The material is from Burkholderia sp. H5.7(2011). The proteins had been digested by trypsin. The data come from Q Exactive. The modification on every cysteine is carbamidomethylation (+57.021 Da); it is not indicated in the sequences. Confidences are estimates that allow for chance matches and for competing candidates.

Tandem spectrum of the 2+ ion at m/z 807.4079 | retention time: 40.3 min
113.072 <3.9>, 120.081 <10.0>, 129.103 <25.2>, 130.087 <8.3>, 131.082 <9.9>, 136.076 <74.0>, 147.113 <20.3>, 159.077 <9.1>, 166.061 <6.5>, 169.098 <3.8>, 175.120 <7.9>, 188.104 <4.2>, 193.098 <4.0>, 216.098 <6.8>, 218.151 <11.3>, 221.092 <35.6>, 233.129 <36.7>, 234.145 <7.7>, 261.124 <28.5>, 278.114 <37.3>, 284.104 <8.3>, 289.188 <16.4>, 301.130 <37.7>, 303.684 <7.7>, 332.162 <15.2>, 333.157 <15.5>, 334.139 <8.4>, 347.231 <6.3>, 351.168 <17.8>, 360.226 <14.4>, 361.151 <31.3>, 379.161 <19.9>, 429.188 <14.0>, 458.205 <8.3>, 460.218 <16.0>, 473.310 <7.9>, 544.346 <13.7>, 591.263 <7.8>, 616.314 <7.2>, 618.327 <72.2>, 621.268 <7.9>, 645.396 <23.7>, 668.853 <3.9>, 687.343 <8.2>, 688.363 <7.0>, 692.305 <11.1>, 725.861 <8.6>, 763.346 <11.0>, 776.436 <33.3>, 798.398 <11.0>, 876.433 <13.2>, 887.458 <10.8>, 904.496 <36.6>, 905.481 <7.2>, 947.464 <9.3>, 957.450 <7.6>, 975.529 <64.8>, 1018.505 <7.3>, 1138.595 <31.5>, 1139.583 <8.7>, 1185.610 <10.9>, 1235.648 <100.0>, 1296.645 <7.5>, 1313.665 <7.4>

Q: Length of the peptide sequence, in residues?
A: Its length is 16 residues.

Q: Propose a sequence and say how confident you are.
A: YGGTPYAQMTALAAAK - 0.99

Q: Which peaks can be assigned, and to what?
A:
y1 +K	147.11
y2 +A	218.15
y3 +A	289.19
y4 +A	360.23
y5 +L	473.31
y6 +A	544.35
y7 +T	645.40
y8 +M	776.44
y9 +Q	904.50
y10 +A	975.53
y11 +Y	1138.60
y12 +P	1235.65
y12^2	618.33
y13^2 +T	668.85
b2 +YG	221.09
b3 +G	278.11
b4 +T	379.16
y1-18	129.10
y1-17	130.09
y14-18^2	688.36
b4-18	361.15
b5-18	458.21
b6-18	621.27
b7-18	692.31
a2	193.10
a4	351.17
prec-18^2	798.40
int(GT-28)	131.08
int(GT)	159.08
int(GGT)	216.10
int(PY-28)	233.13
int(PY)	261.12
int(PYA)	332.16
int(PYAQ)	460.22
int(PYAQM)	591.26
Imm-Y	136.08

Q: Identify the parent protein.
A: Ancillary SecYEG translocon subunit/Cell division coordinator CpoB TPR domain-containing protein (DF015_08935, A0AB74DFD3, Burkholderia ubonensis), residues 82 to 97 (other genes whose proteins hold it: 6).

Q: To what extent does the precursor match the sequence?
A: +5.8 ppm, based on a calculated m/z of 807.4032.

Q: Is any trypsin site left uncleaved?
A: No site was missed.